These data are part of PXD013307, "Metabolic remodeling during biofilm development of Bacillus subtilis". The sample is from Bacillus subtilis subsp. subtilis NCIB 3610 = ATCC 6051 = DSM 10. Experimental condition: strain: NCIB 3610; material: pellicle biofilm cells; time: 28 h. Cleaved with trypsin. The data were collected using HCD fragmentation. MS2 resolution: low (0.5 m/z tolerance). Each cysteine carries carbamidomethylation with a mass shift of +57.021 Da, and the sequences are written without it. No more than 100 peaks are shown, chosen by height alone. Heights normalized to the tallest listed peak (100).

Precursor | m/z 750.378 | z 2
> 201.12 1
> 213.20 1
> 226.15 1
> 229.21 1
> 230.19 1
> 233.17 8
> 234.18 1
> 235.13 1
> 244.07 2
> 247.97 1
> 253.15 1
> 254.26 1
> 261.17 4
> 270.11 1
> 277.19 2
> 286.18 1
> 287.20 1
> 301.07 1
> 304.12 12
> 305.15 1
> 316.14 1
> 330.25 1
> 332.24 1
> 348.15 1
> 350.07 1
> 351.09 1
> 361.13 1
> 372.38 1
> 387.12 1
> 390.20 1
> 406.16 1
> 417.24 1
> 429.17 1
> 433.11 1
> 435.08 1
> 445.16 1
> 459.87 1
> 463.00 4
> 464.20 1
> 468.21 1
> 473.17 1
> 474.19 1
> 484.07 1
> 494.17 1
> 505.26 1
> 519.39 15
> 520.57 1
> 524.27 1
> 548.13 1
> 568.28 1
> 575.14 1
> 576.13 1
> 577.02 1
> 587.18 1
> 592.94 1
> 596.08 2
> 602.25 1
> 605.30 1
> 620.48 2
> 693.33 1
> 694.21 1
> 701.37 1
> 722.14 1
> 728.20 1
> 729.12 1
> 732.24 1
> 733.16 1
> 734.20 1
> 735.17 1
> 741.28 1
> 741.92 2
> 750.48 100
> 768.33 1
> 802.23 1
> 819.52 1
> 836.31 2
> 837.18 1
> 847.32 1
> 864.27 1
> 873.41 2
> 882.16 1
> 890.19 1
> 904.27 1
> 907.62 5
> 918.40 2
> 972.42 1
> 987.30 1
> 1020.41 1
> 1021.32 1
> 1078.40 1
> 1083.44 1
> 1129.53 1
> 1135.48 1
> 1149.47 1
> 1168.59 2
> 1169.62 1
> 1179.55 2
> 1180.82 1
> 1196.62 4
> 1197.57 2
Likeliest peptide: LFSDIATRYEER
Confidence: 99%
Runners-up: none close
Modified residues: none; Chemical formula: C66H102N18O22; Intensity explained: 27%; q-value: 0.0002; Taxon: Bacillus subtilis; Measured neutral mass: 1498.741 Da; Order not shown by the fragments: L1-F2, A6-R8, E11-R12
Peak labels: 233.17 [a2], 261.17 [b2], 286.18 [y2-H2O], 304.12 [y2], 330.25 [b3-H2O], 348.15 [b3], 433.11 [y3], 445.16 [b4-H2O], 519.39 [y8^2+], 576.13 [b5], 596.08 [y4], 620.48 [y10^2+], 741.28 [precursor-H2O^2+], 836.31 [y6-NH3], 837.18 [y6-NH3 isotope], 1135.48 [y9-NH3], 1168.59 [a10], 1179.55 [b10-NH3], 1196.62 [b10], 1197.57 [b10 isotope]